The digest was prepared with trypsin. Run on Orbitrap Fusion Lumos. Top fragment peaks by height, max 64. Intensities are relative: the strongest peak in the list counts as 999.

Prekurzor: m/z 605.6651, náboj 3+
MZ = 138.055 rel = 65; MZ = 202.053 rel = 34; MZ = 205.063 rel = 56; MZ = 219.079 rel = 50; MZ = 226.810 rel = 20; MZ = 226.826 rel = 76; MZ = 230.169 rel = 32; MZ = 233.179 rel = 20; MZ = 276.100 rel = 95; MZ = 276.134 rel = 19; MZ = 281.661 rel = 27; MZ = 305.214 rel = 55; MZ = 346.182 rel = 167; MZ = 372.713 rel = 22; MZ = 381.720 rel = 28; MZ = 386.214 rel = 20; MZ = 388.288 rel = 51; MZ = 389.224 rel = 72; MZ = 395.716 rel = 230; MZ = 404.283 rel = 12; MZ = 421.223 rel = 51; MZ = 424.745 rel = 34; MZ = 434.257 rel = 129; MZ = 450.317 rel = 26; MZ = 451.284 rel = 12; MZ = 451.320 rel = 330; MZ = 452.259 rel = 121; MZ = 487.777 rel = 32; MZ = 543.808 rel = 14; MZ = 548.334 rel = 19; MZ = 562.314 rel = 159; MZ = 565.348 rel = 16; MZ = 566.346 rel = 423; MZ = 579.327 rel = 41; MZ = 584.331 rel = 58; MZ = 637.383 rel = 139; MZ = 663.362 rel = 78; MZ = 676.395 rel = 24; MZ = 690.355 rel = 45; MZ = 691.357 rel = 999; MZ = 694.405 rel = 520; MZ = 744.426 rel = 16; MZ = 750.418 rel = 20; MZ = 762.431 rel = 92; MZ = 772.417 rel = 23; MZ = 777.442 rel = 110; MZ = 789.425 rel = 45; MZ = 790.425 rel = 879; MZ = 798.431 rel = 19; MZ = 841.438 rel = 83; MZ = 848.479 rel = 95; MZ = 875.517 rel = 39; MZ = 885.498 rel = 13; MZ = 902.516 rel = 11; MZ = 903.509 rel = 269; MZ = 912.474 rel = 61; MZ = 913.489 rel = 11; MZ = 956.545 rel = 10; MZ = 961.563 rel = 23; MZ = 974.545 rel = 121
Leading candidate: (tmtpro)-EQEVLAM(ox)GADK(tmtpro)
Reliability: very high, 99%
Lower-ranked matches: none close
PTMs: a TMTpro tag on the N-terminus, oxidation on M7 and a TMTpro tag on K11
Molecular formula: C65[13C]14H133N15[15N]4O26S
Precursor mass error: -0.3 ppm
Share of listed intensity explained: 80%
Neutral mass: 1813.973 Da
Order not shown by the fragments: none
Matched peaks: 205.063 internal M(ox)G | 219.079 internal AM(ox) | 276.100 internal AM(ox)G | 305.214 intact tag | 389.224 y(5)-CH4SO++ | 421.223 y(5)++ | 434.257 b(1) | 451.320 y(1) | 548.334 y(2)-H2O | 562.314 b(2) | 566.346 y(2) | 584.331 prec-CH4SO+++ | 637.383 y(3) | 663.362 a(3) | 676.395 y(4)-H2O | 691.357 b(3) | 694.405 y(4) | 762.431 a(4) | 772.417 b(4)-H2O | 777.442 y(5)-CH4SO | 790.425 b(4) | 841.438 y(5) | 848.479 y(6)-CH4SO | 875.517 a(5) | 885.498 b(5)-H2O | 903.509 b(5) | 912.474 y(6) | 961.563 y(7)-CH4SO | 974.545 b(6)